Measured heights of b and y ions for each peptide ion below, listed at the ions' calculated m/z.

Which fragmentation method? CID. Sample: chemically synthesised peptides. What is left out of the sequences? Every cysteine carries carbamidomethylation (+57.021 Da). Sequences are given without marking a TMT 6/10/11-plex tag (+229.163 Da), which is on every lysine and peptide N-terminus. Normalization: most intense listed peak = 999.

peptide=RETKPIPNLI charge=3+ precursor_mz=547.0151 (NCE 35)
245.186 20 y2
258.161 20 b2^2
386.271 60 b1
456.282 270 y4
487.313 160 b4^2
515.314 20 b2
535.840 60 b5^2
592.382 340 b6^2
640.908 10 b7^2
666.419 20 y6
697.930 999 b8^2
754.472 290 b9^2

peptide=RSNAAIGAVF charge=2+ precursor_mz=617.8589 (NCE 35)
265.155 30 y2
365.214 40 b5^2
421.756 90 b6^2
450.267 200 b7^2
485.785 999 b8^2
535.319 949 b9^2
587.346 10 b3
658.383 10 b4
729.421 60 b5
842.505 90 b6
899.526 40 b7
970.563 190 b8
1069.632 30 b9

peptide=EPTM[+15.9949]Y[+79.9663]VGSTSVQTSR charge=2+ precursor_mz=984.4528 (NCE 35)
359.213 999 b1
363.199 100 y3
456.266 50 b2
491.257 230 y4
557.313 140 b3
590.326 140 y5
677.358 320 y6
704.349 80 b4
706.300 20 y12^2
756.824 30 y13^2
778.405 190 y7
805.350 230 y14^2
865.437 210 y8
922.459 699 y9
947.378 120 b5
1021.527 220 y10
1046.447 220 b6
1103.468 90 b7
1190.500 40 b8
1264.557 110 y11
1291.548 50 b9
1378.580 20 b10
1411.592 80 y12
1477.648 60 b11
1512.640 80 y13
1605.707 90 b12
1609.693 789 y14
1793.787 40 b14

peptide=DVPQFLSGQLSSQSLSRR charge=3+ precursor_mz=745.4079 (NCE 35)
309.688 10 y5^2
331.220 10 y2
345.197 410 b1
373.717 30 y6^2
417.233 40 y7^2
418.252 20 y3
444.266 340 b2
460.749 40 y8^2
517.291 40 y9^2
531.336 20 y4
541.318 40 b3
581.320 20 y10^2
609.831 80 y11^2
618.368 50 y5
653.347 80 y12^2
669.377 470 b4
709.889 200 y13^2
783.423 90 y14^2
816.445 490 b5
833.459 40 y7
847.453 50 y15^2
895.979 999 y16^2
920.491 60 y8
929.529 220 b6
945.513 849 y17^2
1016.561 240 b7
1030.552 400 b17^2
1033.575 30 y9
1073.583 50 b8
1161.633 10 y10
1201.641 130 b9
1218.655 10 y11
1305.687 10 y12
1314.725 20 b10
1401.758 30 b11
1616.848 20 b13

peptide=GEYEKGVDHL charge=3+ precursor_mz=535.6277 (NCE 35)
269.161 97 y2
270.642 14 y5^2
384.188 83 y3
416.234 28 b2
449.271 42 y6^2
483.256 361 y4
513.793 111 y7^2
561.813 125 b6^2
579.298 14 b3
595.324 28 y8^2
611.348 458 b7^2
659.846 28 y9^2
668.861 999 b8^2
708.340 55 b4
737.391 111 b9^2

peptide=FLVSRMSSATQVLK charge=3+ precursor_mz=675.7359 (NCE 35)
358.747 68 y4^2
376.276 818 y1
377.239 318 b1
416.766 136 b5^2
482.286 45 b6^2
488.305 45 y7^2
489.360 885 y2
490.323 431 b2
525.802 114 b7^2
531.821 68 y8^2
569.318 45 b8^2
588.428 522 y3
589.391 409 b3
597.342 159 y9^2
604.837 136 b9^2
655.360 885 b10^2
716.487 159 y4
718.908 136 y11^2
719.390 999 b11^2
768.443 772 y12^2
817.534 227 y5
824.984 976 y13^2
832.524 68 b5
888.572 114 y6
975.604 68 y7
1062.636 91 y8
1193.676 136 y9
1208.666 45 b9
1309.714 45 b10
1437.772 23 b11
1536.841 45 b12

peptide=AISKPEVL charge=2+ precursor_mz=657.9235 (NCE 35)
231.170 20 y2
301.207 110 b1
414.291 100 b2
429.794 200 b4^2
457.266 40 y4
478.321 30 b5^2
501.323 50 b3
542.842 999 b6^2
592.376 559 b7^2
814.524 50 y5
858.581 90 b4
901.556 140 y6
1014.640 90 y7